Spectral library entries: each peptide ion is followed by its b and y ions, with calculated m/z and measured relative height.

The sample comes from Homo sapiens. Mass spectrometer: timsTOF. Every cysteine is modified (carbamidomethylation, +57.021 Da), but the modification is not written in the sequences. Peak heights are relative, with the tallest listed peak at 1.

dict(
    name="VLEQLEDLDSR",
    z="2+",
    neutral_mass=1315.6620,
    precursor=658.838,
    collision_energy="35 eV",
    mz_array=[213.160,262.151,342.202,377.178,470.261,490.262,583.345,605.289,712.388,734.332,827.415,847.416,940.499,975.474,1055.526,1104.517,1217.601],
    intensity_array=[0.060,0.395,0.206,0.161,0.212,0.420,0.267,0.537,0.124,0.630,0.018,1.000,0.078,0.232,0.176,0.148,0.040],
    annotation=["b_2","y_2","b_3","y_3","b_4","y_4","b_5","y_5","b_6","y_6","b_7","y_7","b_8","y_8","b_9","y_9","y_10"]
)

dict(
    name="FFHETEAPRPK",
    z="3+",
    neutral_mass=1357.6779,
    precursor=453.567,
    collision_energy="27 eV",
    mz_array=[249.163,295.144,396.172,399.727,400.267,431.690,432.203,497.319,532.778,558.267,561.246,568.357,606.312,662.293,697.399,791.336,798.447,862.373,927.489],
    intensity_array=[0.492,0.182,0.154,0.266,0.065,0.188,0.172,1.000,0.201,0.107,0.206,0.260,0.357,0.195,0.294,0.177,0.250,0.214,0.182],
    annotation=["y_4^2+","b_2","b_6^2+","y_7^2+","y_3","b_7^2+","b_3","y_4","y_9^2+","b_9^2+","b_4","y_5","y_10^2+","b_5","y_6","b_6","y_7","b_7","y_8"]
)

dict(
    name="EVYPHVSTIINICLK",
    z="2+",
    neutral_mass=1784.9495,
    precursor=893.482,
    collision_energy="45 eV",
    mz_array=[229.118,260.197,420.228,533.312,626.293,647.354,725.362,760.439,812.394,873.523,913.441,1026.526,1061.602,1160.671,1253.652,1297.730],
    intensity_array=[0.591,0.626,0.469,0.557,0.609,1.000,0.209,0.896,0.261,0.304,0.600,0.417,0.817,0.252,0.426,0.174],
    annotation=["b_2","y_2","y_3","y_4","b_5","y_5","b_6","y_6","b_7","y_7","b_8","b_9","y_9","y_10","b_11","y_11"]
)

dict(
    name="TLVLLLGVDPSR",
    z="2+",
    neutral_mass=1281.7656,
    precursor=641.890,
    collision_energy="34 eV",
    mz_array=[314.207,359.204,540.376,573.299,630.321,743.405,856.489,969.573],
    intensity_array=[0.179,0.659,0.740,0.691,0.390,0.439,1.000,0.374],
    annotation=["b_3","y_3","b_5","y_5","y_6","y_7","y_8","y_9"]
)

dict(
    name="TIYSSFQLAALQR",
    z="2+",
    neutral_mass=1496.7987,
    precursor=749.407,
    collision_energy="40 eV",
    mz_array=[378.202,416.262,487.299,558.336,671.420,799.478,827.393,946.547,1011.515,1033.579,1120.611],
    intensity_array=[0.816,0.057,1.000,0.513,0.361,0.285,0.405,0.380,0.506,0.399,0.070],
    annotation=["b_3","y_3","y_4","y_5","y_6","y_7","b_7","y_8","b_9","y_9","y_10"]
)